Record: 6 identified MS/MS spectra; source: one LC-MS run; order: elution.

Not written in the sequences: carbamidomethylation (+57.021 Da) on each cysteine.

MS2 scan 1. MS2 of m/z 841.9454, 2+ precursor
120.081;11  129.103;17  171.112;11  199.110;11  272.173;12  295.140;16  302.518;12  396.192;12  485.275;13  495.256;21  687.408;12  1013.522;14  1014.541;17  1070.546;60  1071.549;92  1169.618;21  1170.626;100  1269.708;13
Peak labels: 272.173 (y2); 1013.522 (y9); 1070.546 (y10); 1169.618 (y11); 199.110 (b2); 295.140 (b3-H2O); 396.192 (b4-H2O); 495.256 (b5-H2O); 171.112 (a2); 1071.549 (y10 isotope); 1170.626 (y11 isotope)
Top hit: TPNTVVGPDDTVTIPR at M+1 - fairly confident
Matched intensity: 80%; Order not shown by the fragments: T1-P2, N3-V5, P8-I14, P15-R16

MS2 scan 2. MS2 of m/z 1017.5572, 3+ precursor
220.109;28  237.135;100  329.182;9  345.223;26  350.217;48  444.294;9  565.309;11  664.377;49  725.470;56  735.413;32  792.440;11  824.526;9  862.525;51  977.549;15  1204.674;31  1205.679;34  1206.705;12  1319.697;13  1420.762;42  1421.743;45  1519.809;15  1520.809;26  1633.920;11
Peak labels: 345.223 (y3); 444.294 (y4); 725.470 (y7); 862.525 (y8); 977.549 (y9); 1204.674 (y12); 1319.697 (y13); 1420.762 (y14); 1519.809 (y15); 237.135 (b2); 350.217 (b3); 565.309 (b5); 664.377 (b6); 735.413 (b7); 792.440 (b8); 329.182 (LTN internal); 1205.679 (y12 isotope); 1520.809 (y15 isotope)
Top hit: VHLTNVAGPGEIDLLVTDGAVDHPALVGLR at M+2 - confident
Matched intensity: 85%; Order not shown by the fragments: V1-H2, T4-N5, P9-L15, G19-V21, P24-L26, G28-R30

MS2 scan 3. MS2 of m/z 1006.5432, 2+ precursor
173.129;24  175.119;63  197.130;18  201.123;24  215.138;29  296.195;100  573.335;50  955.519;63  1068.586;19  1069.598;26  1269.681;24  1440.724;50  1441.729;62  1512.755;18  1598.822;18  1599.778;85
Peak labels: 175.119 (y1); 573.335 (y5); 955.519 (y9); 1068.586 (y10); 1440.724 (y14); 1598.822 (y16); 215.138 (b2); 197.130 (b2-H2O); 296.195 (b3-H2O); 173.129 (TV-CO internal); 201.123 (TV internal); 1069.598 (y10 isotope); 1441.729 (y14 isotope)
Top hit: LTVVSAGDAELGPLDAIVDR at M+1 - fairly confident
Matched intensity: 81%; Order not shown by the fragments: L1-T2, S5-A6, G7-E10, G12-D15, A16-D19

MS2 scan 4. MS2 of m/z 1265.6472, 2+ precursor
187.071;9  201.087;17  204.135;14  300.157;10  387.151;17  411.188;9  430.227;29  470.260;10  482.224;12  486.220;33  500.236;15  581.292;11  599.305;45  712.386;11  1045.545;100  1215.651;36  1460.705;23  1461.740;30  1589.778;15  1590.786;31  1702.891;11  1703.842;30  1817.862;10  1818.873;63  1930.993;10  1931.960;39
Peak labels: 204.135 (y2); 430.227 (y4); 1045.545 (y9); 1215.651 (y11); 1703.842 (y15); 1818.873 (y16); 1931.960 (y17); 201.087 (b2); 500.236 (b5); 599.305 (b6); 712.386 (b7); 411.188 (b4-H2O); 482.224 (b5-H2O); 581.292 (b6-H2O); 187.071 (DA internal); 300.157 (AID internal)
Top hit: EAIDAVIDLEN[Deamidated]MGLPFNRTPEGK - fairly confident
Matched intensity: 70%; Order not shown by the fragments: E1-A2, I3-A5, L9-M12, G13-L14, P15-T19, P20-E21, G22-K23

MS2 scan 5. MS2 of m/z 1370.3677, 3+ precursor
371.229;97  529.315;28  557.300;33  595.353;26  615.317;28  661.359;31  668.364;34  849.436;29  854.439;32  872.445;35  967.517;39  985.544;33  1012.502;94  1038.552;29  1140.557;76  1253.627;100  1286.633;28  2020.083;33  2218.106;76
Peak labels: 661.359 (y7); 849.436 (y9); 1012.502 (y10); 1140.557 (y11); 1253.627 (y12); 2218.106 (y22); 371.229 (b4); 557.300 (b5); 872.445 (b8); 985.544 (b9); 854.439 (b8-H2O); 967.517 (b9-H2O); 1038.552 (b10-H2O); 529.315 (a5)
Top hit: GTVLWDSLIATDPIPSSHPTPAADDLAIIQYTSGTTGTPK at M+1 - fairly confident
Matched intensity: 83%; Order not shown by the fragments: G1-L4, D6-L8, A10-H18, P19-I28, T32-S33, G34-K40

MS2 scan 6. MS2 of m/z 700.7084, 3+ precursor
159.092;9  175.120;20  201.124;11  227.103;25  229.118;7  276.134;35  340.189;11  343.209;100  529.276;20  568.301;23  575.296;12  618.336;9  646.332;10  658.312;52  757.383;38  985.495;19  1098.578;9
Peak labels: 175.120 (y1); 343.209 (y3); 529.276 (y5); 658.312 (y6); 276.134 (b3); 575.296 (b5); 646.332 (b6); 1098.578 (b10); 618.336 (a6); 201.124 (LD-CO internal); 227.103 (PE internal); 229.118 (LD internal); 340.189 (PEI internal); 568.301 (PEILD internal); 159.092 (imm(W))
Top hit: AGFIWAPEILDIIEADPAR at M+3 - confident
Matched intensity: 86%; Order not shown by the fragments: A1-F3, I4-W5, P7-L10, D11-I13, A15-D16, P17-A18

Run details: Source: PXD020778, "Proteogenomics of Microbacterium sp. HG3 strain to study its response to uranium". Sample organism: Microbacterium sp. Proteins were subjected to digestion with trypsin. The mass spectrometer used for acquisition was Q Exactive HF.